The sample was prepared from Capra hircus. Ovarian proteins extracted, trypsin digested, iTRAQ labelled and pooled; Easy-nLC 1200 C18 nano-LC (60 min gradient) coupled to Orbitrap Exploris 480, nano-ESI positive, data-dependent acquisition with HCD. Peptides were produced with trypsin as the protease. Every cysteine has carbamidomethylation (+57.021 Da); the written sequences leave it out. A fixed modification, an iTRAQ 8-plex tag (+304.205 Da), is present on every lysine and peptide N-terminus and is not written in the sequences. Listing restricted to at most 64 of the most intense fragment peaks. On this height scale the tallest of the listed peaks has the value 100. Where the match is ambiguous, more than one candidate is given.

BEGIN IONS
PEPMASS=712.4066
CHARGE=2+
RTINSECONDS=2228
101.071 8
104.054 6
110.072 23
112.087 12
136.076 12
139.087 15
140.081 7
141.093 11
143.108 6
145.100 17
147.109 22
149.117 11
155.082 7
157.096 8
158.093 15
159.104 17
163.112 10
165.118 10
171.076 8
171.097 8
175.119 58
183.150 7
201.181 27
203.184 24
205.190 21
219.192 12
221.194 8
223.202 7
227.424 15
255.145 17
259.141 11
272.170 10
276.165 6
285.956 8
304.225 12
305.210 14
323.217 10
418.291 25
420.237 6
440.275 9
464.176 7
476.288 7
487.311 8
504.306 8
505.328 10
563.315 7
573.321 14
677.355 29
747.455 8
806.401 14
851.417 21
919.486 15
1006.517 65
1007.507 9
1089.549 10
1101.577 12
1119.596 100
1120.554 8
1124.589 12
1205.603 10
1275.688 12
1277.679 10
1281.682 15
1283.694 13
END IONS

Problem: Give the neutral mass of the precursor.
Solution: 1422.799 Da [(m/z − 1.00728) × 2].

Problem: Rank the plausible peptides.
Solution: LSLENSVTTR (confidence 99%)

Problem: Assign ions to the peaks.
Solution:
175.119 → y1
276.165 → y2
476.288 → y4
563.315 → y5
677.355 → y6
806.401 → y7
919.486 → y8
1006.517 → y9
418.291 → b1
505.328 → b2
747.455 → b4
158.093 → y1-NH3
259.141 → y2-NH3
112.087 → imm R-NH3

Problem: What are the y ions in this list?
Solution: y1, y2, y4, y5, y6, y7, y8 and y9.

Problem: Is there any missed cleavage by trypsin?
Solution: None were missed.